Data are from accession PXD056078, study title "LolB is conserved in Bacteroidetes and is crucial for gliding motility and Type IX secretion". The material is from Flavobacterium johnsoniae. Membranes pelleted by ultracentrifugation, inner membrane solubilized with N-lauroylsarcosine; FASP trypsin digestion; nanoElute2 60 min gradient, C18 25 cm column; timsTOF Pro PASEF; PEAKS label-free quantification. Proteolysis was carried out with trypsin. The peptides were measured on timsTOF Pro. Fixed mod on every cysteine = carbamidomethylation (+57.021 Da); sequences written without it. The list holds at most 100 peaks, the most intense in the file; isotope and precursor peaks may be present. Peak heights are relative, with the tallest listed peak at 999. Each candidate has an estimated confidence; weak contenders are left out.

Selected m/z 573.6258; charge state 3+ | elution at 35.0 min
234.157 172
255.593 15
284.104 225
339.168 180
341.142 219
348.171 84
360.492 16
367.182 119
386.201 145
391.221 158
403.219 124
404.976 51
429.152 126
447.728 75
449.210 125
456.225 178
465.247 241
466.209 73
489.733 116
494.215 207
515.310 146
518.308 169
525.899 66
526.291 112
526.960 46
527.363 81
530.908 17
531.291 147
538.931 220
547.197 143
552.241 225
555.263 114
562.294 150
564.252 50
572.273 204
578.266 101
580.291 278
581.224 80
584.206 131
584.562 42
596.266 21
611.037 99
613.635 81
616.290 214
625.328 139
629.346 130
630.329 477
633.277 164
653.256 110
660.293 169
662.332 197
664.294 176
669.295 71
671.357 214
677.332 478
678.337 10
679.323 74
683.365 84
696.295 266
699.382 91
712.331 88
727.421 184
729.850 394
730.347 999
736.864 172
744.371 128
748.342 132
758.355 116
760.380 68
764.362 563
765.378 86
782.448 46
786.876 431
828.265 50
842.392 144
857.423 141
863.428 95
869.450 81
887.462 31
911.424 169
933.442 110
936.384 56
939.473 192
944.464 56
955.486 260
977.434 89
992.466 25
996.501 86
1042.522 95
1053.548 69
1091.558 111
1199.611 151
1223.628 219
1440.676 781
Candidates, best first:
1. FIIDHTEVSPDFNGK (confidence 90%)
Modifications: none
Formula: C78H115N19O25
Theoretical neutral mass: 1717.8312 Da
Share of listed intensity explained: 28%
Precursor neutral mass: 1717.856 Da
Annotation:
y6++	339.168
y12+++	449.210
y4	465.247
y6-NH3	660.293
y12-H2O++	664.294
y6	677.332
y6 M+1	678.337
y13++	729.850
b13++	758.355
y7	764.362
b14++	786.876
y8	863.428
b8	955.486
y9	992.466
b9	1042.522
y13-H2O	1440.676